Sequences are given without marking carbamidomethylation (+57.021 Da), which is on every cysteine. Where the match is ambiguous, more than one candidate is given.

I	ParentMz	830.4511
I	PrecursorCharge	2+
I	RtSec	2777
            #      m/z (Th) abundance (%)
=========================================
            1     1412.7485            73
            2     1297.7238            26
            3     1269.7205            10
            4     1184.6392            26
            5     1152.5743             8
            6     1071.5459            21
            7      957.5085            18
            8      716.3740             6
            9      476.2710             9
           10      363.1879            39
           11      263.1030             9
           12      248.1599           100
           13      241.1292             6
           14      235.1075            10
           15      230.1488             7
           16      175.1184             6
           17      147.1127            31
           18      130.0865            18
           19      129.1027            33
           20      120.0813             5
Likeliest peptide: TRISSGNLQNLIDTK (prob. 0.90)
Modifications: none
Chemical formula: C69H122N22O25
Theoretical neutral mass: 1658.8951 Da
Intensity explained: 92%
Backbone bonds with an ion: 7 of 14
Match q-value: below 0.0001
Observed mass: 1658.888 Da
Order not fixed by the main ion series: T1-N7, L8-Q9
Annotated peaks:
147.1127 → y1
248.1599 → y2
363.1879 → y3
476.2710 → y4
716.3740 → b7
957.5085 → b9
1071.5459 → b10
1184.6392 → b11
1297.7238 → b12
1412.7485 → b13
129.1027 → y1-H2O
130.0865 → y1-NH3
230.1488 → y2-H2O
241.1292 → b2-NH3
1269.7205 → a12

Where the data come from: Sample: Microbacterium sp. Sample conditions: strain: HG3. The digesting enzyme was trypsin. Instrument: Q Exactive HF.